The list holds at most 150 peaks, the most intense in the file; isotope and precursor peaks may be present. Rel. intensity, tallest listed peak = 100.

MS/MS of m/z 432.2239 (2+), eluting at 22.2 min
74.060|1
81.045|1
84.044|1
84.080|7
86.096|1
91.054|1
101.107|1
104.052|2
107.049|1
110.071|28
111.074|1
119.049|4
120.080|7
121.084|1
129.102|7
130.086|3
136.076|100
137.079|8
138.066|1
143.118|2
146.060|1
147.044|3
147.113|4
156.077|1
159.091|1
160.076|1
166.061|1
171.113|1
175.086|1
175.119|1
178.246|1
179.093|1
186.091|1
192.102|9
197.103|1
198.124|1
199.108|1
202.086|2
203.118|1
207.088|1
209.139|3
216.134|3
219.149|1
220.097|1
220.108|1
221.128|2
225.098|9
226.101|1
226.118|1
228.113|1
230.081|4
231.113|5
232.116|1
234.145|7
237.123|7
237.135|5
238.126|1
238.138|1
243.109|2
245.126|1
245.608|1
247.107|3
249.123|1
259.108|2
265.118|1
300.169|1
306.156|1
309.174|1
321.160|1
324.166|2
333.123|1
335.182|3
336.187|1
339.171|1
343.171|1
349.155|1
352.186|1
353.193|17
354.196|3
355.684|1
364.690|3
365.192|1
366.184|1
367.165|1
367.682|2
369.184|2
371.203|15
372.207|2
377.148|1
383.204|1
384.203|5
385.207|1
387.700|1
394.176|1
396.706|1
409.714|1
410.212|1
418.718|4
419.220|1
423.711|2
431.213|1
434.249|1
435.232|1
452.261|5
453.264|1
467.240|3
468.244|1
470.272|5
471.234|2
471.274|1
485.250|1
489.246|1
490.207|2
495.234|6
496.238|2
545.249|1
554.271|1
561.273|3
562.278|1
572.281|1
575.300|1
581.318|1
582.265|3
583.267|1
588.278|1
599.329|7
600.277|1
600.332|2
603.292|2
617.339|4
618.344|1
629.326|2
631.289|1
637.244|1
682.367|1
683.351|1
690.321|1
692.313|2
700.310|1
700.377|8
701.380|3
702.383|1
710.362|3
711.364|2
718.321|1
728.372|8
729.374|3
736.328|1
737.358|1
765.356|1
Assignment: YT(-h2o)FVHSK
P(correct): 75%
Competing matches: YTFVHS(-h2o)K [5%]
The fragments leave the site open.
Annotation, taking the likeliest candidate: 136.076 = imm(Y); 110.071 = imm(H); 353.193 = y3-18; 371.203 = y3; 225.098 = int(HS); 700.377 = y6; 137.079 = imm(Y) isotope; 234.145 = y2; 120.080 = imm(F); 129.102 = y1-18; 84.080 = imm(K-17); 599.329 = y5-18; 470.272 = y4; 231.113 = int(T(-h2o)F); 452.261 = y4-18; 237.135 = int(VH); 384.203 = int(FVH); 617.339 = y5; 147.113 = y1; 354.196 = y3-18 isotope; 130.086 = y1-17; 247.107 = b2; 701.380 = y6 isotope; 216.134 = y2-18; 209.139 = int(VH-28); 467.240 = int(T(-h2o)FVH); 372.207 = y3 isotope; 471.234 = int(FVHS); 324.166 = int(VHS); 600.332 = y5-18 isotope; 423.711 = parent-17^2; 306.156 = int(VHS-18); 203.118 = int(T(-h2o)F-28); 618.344 = y5 isotope; 394.176 = b3; 471.274 = y4 isotope; 453.264 = y4-18 isotope; 682.367 = y6-18; 101.107 = imm(K); 683.351 = y6-17; 366.184 = a3; 226.101 = int(HS) isotope; 385.207 = int(FVH) isotope; 111.074 = imm(H) isotope; 207.088 = int(HS-18); 121.084 = imm(F) isotope; 702.383 = y6 2nd isotope; 232.116 = int(T(-h2o)F) isotope; 197.103 = int(HS-28); 238.138 = int(VH) isotope; 309.174 = y5^2; 300.169 = y5-18^2; 468.244 = int(T(-h2o)FVH) isotope

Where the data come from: The sample derives from Prevotella intermedia ATCC 25611 = DSM 20706. Sample details: strain: ATCC 25611. The proteins underwent trypsin digestion. These spectra were measured on Orbitrap Fusion Lumos.